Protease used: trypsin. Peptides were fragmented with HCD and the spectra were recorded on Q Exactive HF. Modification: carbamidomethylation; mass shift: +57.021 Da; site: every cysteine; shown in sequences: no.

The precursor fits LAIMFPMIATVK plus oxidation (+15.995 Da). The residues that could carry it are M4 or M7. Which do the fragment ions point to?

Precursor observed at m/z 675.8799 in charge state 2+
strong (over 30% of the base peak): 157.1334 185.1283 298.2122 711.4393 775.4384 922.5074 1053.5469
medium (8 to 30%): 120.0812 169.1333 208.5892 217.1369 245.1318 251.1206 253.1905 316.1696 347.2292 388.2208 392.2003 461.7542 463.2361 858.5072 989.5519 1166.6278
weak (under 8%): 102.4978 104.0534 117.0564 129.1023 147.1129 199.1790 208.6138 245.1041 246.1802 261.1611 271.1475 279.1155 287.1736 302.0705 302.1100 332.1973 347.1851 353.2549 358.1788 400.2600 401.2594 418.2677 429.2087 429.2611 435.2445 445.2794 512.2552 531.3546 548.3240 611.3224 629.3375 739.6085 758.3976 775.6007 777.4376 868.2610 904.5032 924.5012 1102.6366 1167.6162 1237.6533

Modified at M7: LAIMFPM(ox)IATVK. Evidence: y(7)²⁺ at 388.2208, y(7) at 775.4384 and y(8) at 922.5074. Fits M7. Does not fit M4.

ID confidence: firm
Assignments:
ion	m/z
y(7)	775.4384
b(2)	185.1283
b(3)	298.2122
y(8)	922.5074
y(9)	1053.5469
y(7)-CH4SO	711.4393
a(2)	157.1334
IM internal	245.1318
y(8)-CH4SO	858.5072
IM-CO internal	217.1369
y(9)-CH4SO	989.5519
y(7)²⁺	388.2208
y(8)²⁺	461.7542
AIMF internal	463.2361
AIM internal	316.1696
IMF internal	392.2003
y(10)	1166.6278
imm F	120.0812
y(3)	347.2292
MF-CO internal	251.1206
PM(ox)I internal	358.1788
y(4)	418.2677
a(4)	401.2594
y(4)-H2O	400.2600
MF internal	279.1155
y(11)	1237.6533
y(8)-H2O	904.5032
y(1)	147.1129
b(4)	429.2611
y(5)	531.3546
y(1)-H2O	129.1023
y(10)-CH4SO	1102.6366
imm M	104.0534
y(2)	246.1802